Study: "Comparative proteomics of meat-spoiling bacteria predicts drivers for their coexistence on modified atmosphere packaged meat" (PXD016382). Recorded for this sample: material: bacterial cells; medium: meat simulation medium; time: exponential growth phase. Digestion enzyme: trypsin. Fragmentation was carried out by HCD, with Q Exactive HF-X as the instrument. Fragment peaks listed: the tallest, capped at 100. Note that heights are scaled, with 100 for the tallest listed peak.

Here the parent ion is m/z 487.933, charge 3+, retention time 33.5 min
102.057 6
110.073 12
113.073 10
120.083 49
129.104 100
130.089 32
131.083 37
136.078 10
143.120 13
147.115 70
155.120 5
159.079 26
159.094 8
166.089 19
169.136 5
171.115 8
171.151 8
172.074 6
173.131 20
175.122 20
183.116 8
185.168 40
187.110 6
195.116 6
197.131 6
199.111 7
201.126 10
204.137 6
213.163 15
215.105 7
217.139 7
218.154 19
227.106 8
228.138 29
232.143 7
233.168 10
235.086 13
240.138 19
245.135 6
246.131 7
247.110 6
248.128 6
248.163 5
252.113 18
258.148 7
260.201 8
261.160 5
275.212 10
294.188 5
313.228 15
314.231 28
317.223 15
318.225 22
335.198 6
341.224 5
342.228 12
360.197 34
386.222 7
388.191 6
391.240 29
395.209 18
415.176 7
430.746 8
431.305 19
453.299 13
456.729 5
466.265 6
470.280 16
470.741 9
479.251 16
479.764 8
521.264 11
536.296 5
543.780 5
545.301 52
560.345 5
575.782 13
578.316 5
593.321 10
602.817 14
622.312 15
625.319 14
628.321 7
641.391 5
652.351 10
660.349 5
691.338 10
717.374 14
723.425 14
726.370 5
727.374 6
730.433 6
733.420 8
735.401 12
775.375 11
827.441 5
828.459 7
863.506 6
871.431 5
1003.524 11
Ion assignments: 147.115 y1, 275.212 y2, 431.305 y4, 1003.524 y9, 575.782 y10++, 625.319 y11++, 213.163 b2, 129.104 y1-H2O, 130.089 y1-NH3, 543.780 y10-CH4SO++, 593.321 y11-CH4SO++, 185.168 a2
Candidate: IVVM[+15.9949]DDDNIGVKK
Confidence in the match: 0.99
Chemical formula: C62H108N16O22S; Calculated monoisotopic mass: 1460.7545 Da; Cleavages seen: 6 of 12; From protein: Glycosyltransferase (CKN69_00195, A0A7Z8G679); Measured neutral mass: 1460.777 Da; Residues the ladder does not order: I1-V2, D5-I9, G10-V11